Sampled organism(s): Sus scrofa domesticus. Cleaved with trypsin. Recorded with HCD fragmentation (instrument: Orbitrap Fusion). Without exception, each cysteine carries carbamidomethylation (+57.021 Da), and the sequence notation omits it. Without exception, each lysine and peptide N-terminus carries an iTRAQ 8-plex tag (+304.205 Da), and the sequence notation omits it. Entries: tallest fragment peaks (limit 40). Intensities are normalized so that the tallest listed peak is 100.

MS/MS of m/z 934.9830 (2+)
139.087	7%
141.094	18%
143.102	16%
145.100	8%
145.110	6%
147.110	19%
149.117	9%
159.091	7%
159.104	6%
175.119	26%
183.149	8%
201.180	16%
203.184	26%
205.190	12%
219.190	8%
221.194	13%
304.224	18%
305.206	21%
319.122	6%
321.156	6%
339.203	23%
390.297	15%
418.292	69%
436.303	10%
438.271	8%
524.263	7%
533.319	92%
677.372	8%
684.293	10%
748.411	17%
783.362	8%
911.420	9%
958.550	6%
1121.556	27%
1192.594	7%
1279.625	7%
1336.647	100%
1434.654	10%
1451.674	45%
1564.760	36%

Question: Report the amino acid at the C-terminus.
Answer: Arginine, i.e. R.

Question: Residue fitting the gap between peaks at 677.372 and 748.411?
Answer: Delta = 71.039; match: alanine (A) (residue mass 71.037).

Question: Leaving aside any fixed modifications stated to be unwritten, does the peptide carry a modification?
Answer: Yes. Modification(s): deamidation on N2.

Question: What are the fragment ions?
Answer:
- 175.119: y1 +R
- 524.263: y3 +WY
- 684.293: y4 +C
- 783.362: y5 +V
- 911.420: y6 +Q
- 1121.556: y8 +PI
- 1192.594: y9 +A
- 1279.625: y10 +S
- 1336.647: y11 +G
- 1451.674: y12 +N(deam)
- 533.319: b2 +LN(deam)
- 677.372: b4 +GS
- 748.411: b5 +A
- 958.550: b7 +PI
- 321.156: y2-NH3
- 1434.654: y12-NH3
- 339.203: int(PIQ)
- 438.271: int(PIQV)
- 159.091: immonium W

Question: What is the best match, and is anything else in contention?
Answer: LN(deam)GSAPIQVCWYR
Certainty: 0.99

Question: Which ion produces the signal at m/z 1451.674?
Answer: The m/z 1451.674 peak is y12, meaning the last 12 residues (NGSAPIQVCWYR), charge 1+.

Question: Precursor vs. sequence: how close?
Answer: The error is -2.3 ppm, given a calculated m/z of 934.9852.

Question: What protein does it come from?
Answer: Titin (A0A480SN35), residues 1665 to 1677 (other genes whose proteins hold it: 4).

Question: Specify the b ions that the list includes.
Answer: b2, b4, b5 and b7.